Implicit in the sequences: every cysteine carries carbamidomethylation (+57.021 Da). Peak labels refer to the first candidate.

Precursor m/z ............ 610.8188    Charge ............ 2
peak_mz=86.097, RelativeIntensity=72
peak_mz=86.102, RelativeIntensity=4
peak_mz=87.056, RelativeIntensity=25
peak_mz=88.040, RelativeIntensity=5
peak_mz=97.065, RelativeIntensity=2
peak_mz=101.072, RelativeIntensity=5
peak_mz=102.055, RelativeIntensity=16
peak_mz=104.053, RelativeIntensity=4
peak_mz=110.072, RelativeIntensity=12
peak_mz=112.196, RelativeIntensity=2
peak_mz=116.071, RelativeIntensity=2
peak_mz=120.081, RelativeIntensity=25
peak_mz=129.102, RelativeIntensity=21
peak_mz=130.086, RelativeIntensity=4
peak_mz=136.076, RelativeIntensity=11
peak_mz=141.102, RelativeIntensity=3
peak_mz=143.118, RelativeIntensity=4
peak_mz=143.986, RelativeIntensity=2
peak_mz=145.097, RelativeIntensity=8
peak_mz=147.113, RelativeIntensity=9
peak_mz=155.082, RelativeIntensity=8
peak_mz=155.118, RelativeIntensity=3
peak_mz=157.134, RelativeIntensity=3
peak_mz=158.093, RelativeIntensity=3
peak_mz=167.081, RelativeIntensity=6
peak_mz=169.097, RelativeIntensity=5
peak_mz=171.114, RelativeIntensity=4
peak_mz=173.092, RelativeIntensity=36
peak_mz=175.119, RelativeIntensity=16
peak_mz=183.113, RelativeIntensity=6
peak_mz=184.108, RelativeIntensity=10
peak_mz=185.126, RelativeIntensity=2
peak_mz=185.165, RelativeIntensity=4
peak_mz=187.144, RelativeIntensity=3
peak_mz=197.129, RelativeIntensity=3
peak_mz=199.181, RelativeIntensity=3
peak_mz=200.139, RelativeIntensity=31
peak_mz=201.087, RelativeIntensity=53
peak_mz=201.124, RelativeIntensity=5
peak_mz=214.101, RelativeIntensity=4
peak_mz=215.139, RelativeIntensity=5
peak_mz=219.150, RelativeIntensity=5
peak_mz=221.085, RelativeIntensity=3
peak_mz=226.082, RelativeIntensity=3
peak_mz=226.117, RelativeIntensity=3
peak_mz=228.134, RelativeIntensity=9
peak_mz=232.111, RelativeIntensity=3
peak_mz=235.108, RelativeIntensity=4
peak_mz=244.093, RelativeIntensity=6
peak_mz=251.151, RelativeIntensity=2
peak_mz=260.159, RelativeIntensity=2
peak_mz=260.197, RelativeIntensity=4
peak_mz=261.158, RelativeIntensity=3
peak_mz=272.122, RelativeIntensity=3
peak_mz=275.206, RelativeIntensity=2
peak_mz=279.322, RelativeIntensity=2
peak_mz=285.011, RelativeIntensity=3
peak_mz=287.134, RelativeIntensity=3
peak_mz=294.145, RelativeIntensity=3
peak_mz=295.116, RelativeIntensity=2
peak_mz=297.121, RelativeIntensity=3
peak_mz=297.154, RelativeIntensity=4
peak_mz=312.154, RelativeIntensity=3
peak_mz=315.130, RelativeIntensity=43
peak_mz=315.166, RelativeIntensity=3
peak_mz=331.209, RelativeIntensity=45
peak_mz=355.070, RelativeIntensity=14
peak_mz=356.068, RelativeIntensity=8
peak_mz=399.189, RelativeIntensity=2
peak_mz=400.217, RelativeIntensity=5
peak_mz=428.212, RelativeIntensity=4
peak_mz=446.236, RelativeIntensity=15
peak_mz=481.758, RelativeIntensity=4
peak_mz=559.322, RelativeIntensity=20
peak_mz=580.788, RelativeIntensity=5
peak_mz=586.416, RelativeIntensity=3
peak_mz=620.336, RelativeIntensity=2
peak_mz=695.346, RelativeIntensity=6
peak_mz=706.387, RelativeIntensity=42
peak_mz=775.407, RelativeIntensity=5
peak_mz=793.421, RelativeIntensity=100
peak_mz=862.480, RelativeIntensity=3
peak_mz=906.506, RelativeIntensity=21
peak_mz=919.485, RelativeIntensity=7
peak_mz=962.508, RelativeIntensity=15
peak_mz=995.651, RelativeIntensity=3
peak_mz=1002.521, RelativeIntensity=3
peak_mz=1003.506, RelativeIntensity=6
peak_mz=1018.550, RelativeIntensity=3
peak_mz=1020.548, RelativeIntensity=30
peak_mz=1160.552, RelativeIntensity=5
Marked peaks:
175.12  y1 +R
331.21  y3 +GV
446.24  y4 +D
559.32  y5 +L
706.39  y6 +F
793.42  y7 +S
906.51  y8 +L
1020.55  y9 +N
201.09  b2 +AE
315.13  b3 +N
428.21  b4 +L
158.09  y1-NH3
297.12  b3-H2O
173.09  a2
287.13  a3
400.22  a4
183.11  int(LS-H2O)
200.14  int(NL-CO)
201.12  int(LS)
226.08  int(EN-H2O)
228.13  int(NL)
235.11  int(SF)
244.09  int(EN)
261.16  int(FL)
272.12  int(DGV)
297.15  int(NLS-H2O)
315.17  int(NLS)
86.10  imm(L/I)
87.06  imm(N)
88.04  imm(D)
102.06  imm(E)
120.08  imm(F)
First choice: AENLSFLDGVR
Confidence in the match: high, 99%
Molecular formula: C53H85N15O18; Theoretical neutral mass: 1219.6197 Da; Source protein: Inosose dehydratase (iolE, B0MFL3)

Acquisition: The study's record names Anaerostipes caccae and Pseudoramibacter alactolyticus. Sample details: material: cells; time: mid-exponential phase. Protease for the digest: trypsin. Instrument: Q Exactive (fragmentation by HCD).